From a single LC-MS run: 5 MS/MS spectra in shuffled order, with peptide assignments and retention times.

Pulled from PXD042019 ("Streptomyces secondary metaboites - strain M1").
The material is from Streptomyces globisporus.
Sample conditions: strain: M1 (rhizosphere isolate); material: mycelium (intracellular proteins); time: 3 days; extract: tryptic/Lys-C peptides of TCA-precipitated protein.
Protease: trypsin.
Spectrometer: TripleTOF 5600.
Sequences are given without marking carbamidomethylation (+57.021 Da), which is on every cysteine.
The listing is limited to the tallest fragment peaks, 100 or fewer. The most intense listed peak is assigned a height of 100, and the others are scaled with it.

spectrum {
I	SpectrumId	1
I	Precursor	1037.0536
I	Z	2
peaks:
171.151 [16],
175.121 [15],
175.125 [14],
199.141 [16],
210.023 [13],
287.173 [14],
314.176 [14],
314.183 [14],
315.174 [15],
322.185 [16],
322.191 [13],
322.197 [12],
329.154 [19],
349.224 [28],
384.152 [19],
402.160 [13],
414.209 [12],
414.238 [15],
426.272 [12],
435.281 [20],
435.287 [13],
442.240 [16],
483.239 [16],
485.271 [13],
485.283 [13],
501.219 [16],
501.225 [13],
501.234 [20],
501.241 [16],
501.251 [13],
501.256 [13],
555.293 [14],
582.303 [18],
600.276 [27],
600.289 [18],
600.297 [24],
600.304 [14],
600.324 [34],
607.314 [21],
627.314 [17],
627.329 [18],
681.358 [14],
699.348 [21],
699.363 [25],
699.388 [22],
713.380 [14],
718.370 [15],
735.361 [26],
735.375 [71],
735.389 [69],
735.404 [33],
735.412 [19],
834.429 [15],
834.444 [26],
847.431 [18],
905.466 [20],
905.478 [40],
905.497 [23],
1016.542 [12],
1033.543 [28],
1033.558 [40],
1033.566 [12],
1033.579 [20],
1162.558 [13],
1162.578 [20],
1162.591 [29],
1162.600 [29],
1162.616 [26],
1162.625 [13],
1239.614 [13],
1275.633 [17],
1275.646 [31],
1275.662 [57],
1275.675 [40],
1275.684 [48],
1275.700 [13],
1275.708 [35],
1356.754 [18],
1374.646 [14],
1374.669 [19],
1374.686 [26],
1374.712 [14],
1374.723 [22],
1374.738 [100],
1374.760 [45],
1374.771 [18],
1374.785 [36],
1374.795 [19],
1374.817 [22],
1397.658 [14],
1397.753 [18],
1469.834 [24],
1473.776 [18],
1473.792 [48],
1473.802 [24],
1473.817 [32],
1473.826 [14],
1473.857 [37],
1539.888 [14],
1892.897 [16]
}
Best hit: VVDASGAVVLEQAVGAGDIFR
Probability: 99%
Assigned peaks: y13 1374.738, y7 735.375, y9 905.478, y12 1275.675, y11 1162.591, y10 1033.543, y8 834.444, b8 699.363, b7 600.297, y14 1473.802, y5 607.314, a2 171.151, y2 322.185, b2 199.141, y1 175.121, b3 314.176, b8-H2O 681.358
Elution time: 45.1 minutes

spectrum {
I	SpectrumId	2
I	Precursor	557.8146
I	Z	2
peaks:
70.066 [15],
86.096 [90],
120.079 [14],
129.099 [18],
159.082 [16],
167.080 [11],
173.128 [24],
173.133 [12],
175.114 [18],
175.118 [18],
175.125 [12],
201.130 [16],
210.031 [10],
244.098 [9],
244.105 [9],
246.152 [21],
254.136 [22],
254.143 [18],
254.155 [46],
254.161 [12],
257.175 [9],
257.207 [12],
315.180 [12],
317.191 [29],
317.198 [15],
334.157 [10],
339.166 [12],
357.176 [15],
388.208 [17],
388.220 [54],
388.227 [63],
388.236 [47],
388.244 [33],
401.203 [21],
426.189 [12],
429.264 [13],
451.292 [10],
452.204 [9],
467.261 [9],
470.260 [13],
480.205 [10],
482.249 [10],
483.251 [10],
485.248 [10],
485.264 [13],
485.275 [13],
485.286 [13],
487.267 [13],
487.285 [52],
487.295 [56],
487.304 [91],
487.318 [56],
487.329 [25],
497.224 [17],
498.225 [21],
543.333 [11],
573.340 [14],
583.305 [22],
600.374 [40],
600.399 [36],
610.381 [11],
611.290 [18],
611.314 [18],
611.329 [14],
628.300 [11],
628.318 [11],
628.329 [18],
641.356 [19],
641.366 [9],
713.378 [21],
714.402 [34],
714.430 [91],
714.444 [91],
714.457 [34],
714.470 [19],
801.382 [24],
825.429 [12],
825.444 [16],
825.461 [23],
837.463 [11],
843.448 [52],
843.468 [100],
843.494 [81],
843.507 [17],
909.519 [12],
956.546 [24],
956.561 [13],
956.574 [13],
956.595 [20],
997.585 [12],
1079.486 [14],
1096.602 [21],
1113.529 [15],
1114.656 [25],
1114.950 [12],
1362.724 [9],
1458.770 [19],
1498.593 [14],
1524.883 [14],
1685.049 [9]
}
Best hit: ASLENLVAAAR
Probability: 99%
Assigned peaks: y8 843.468, y7 714.430, immonium L/I 86.096, y4 388.227, y5 487.295, b3-H2O 254.155, y6 600.374, y3 317.191, y9 956.546, y8-H2O 825.461, y2 246.152, b4 401.203, b5-NH3 498.225, y1 175.118, b6 628.329, b6-NH3 611.314, b5-H2O 497.224, int. LEN 357.176, y9-NH3++ 470.260, int. LEN-H2O 339.166
Elution time: 33.4 minutes

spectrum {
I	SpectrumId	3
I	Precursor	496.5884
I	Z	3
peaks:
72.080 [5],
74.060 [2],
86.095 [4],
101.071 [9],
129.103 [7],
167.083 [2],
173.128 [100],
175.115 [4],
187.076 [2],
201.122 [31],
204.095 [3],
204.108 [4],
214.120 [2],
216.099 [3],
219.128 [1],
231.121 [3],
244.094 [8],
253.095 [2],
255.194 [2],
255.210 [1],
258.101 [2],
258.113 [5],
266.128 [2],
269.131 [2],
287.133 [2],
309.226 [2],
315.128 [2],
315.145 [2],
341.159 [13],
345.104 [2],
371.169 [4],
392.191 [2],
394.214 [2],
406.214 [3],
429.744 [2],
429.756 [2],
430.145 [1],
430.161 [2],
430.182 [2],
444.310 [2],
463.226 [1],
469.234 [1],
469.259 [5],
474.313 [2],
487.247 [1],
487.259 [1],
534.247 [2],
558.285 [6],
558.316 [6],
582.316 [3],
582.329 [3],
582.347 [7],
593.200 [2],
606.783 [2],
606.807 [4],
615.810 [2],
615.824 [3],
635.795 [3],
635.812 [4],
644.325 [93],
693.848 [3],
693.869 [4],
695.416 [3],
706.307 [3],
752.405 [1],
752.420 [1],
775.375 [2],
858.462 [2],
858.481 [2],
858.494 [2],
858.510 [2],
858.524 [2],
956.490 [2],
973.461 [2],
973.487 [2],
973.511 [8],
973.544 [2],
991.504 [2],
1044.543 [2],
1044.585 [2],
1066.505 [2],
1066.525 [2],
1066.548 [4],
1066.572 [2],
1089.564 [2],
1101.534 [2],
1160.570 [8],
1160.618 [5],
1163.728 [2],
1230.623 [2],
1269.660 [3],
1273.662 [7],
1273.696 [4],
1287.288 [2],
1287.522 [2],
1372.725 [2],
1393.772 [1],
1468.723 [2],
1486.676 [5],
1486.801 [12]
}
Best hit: TVGDAADYILKHQG
Probability: 99%
Assigned peaks: a2 173.128, y12++ 644.325, b2 201.122, y3 341.159, immonium Q 101.071, y8 973.511, int. GDA 244.094, y10++ 558.285, y4 469.259, immonium V 72.080, y11-H2O++ 606.807, immonium L/I 86.095, y12-NH3++ 635.812, y13++ 693.848, y2 204.095, y5 582.329, y6 695.416, int. GDAA 315.128, y11 1230.623, a1 74.060, y11++ 615.810, y7++ 429.744, y7 858.481, y8-NH3 956.490, y9 1044.543, y8++ 487.259
Elution time: 35.3 minutes

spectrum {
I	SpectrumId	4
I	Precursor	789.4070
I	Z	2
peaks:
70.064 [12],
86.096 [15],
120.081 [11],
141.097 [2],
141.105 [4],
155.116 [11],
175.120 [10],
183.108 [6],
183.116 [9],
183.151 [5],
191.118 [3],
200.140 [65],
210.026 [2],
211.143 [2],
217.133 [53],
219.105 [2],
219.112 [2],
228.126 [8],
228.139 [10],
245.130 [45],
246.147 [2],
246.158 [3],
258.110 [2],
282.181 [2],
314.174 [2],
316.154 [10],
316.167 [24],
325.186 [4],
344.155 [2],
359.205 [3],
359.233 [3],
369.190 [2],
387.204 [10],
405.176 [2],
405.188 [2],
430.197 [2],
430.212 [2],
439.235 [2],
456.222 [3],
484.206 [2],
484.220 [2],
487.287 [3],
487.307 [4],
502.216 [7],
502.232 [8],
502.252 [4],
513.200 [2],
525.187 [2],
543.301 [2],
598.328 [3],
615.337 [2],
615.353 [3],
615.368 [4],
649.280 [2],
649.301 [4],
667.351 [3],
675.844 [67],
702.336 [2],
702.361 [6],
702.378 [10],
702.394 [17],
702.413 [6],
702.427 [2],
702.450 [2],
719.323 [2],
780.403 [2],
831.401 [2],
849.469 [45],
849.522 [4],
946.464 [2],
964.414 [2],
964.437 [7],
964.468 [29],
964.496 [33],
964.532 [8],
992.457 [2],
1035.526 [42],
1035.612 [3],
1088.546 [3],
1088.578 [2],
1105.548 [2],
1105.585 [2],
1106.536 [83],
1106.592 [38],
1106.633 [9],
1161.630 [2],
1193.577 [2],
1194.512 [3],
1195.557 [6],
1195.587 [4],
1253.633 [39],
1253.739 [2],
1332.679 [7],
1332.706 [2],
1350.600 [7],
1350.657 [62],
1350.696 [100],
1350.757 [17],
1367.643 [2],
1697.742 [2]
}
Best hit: NIPFAADFSQQIAR
Probability: 99%
Assigned peaks: y12 1350.696, y12++ 675.844, a2 200.140, int. PF-CO 217.133, int. PF 245.130, y7 849.469, y9 1035.526, y11 1253.633, y8 964.496, int. PFA 316.167, y6 702.394, immonium L/I 86.096, immonium P 70.064, immonium F 120.081, b2 228.139, int. PFAA 387.204, y1 175.120, int. PFAAD 502.232, b12 1332.679, y4 487.307, b3 325.186, int. PFAADF 649.301, y5 615.353, y10-H2O 1088.546, y2 246.158, int. FA-CO 191.118, y3 359.233, y5-NH3 598.328, y8-H2O 946.464, int. FA 219.112, int. AAD 258.110, precursor-H2O++ 780.403, b5 543.301
Elution time: 38.0 minutes

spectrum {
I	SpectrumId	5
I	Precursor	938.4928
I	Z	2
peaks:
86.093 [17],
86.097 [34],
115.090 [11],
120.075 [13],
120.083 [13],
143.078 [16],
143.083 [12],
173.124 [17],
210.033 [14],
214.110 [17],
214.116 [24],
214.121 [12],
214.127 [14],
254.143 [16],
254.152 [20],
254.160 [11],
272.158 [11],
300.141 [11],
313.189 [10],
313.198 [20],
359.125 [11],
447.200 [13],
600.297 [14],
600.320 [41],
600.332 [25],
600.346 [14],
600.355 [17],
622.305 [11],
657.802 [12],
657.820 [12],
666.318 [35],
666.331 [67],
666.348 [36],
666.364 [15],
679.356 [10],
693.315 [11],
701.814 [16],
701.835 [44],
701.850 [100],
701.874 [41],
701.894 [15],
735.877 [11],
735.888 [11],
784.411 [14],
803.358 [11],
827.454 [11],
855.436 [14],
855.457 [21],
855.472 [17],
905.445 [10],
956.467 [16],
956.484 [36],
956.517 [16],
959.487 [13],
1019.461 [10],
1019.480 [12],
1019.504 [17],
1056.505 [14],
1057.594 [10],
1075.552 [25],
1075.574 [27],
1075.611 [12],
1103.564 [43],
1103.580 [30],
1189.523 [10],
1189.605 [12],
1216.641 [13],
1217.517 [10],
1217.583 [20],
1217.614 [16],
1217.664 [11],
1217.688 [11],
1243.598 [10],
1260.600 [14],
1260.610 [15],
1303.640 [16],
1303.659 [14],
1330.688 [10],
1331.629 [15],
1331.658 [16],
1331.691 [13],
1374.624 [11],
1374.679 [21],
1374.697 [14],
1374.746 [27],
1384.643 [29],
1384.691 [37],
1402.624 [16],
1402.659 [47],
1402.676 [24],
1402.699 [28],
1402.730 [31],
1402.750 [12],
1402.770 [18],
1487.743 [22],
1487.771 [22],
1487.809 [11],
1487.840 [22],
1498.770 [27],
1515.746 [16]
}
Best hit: AAAVMRPSATFNNAIASLA
Probability: 99%
Assigned peaks: b14++ 701.850, b13++ 666.331, b11 1103.564, b14-H2O 1384.691, b10 956.484, immonium L/I 86.097, b14 1402.699, a11 1075.574, b15-NH3 1498.770, b6 600.332, y11-NH3 1075.552, b9 855.457, b13 1331.658, b12 1217.614, b12-H2O++ 600.297, a14 1374.697, a13 1303.659, b8 784.411, int. FNNA 447.200, immonium F 120.083, b13-NH3++ 657.820, b3 214.121, b2 143.083, a9 827.454, y3-H2O 272.158, b4 313.189
Elution time: 39.6 minutes